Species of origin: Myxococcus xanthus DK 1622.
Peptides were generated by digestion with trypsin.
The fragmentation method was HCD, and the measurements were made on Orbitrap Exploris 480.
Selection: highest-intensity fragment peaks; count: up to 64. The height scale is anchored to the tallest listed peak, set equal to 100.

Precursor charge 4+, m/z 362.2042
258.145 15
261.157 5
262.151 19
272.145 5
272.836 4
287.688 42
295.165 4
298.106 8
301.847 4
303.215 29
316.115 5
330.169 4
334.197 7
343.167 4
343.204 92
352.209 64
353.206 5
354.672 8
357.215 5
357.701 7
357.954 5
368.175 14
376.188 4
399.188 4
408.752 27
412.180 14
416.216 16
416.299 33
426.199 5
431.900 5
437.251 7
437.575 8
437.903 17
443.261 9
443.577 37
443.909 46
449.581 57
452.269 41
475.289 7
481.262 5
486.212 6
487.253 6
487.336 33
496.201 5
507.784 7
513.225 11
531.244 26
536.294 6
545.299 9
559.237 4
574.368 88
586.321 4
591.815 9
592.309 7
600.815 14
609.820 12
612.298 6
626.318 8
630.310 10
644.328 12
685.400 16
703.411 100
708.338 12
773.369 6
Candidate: VKEGESIESALKR (almost certain)
Molecular formula: C61H108N18O22; Monoisotopic mass: 1444.7886 Da; Mass error: -0.6 ppm; Matched intensity: 68%; Cleavages seen: 10 of 12; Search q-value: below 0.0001; Taxon: Myxococcus xanthus; Precursor neutral mass: 1444.788 Da
Matched peaks: y6 at 703.411, y6-H2O²⁺ at 343.204, y5 at 574.368, y6²⁺ at 352.209, y12³⁺ at 449.581, y5²⁺ at 287.688, y8²⁺ at 452.269, y3 at 416.299, y4 at 487.336, y2 at 303.215, y7²⁺ at 408.752, y6-H2O at 685.400, int(KE) at 258.145, y11-H2O²⁺ at 600.815, y11²⁺ at 609.820, b6 at 630.310, y10²⁺ at 545.299, y8-H2O²⁺ at 443.261, int(EGE-H2O) at 298.106, y9-H2O²⁺ at 507.784, p-H2O⁴⁺ at 357.701, b6-H2O at 612.298, y10-H2O²⁺ at 536.294, p-H2O⁴⁺ iso1 at 357.954, b5²⁺ at 272.145, b3 at 357.215, int(EGE) at 316.115, y8³⁺ at 301.847, y7³⁺ at 272.836, int(ESI) at 330.169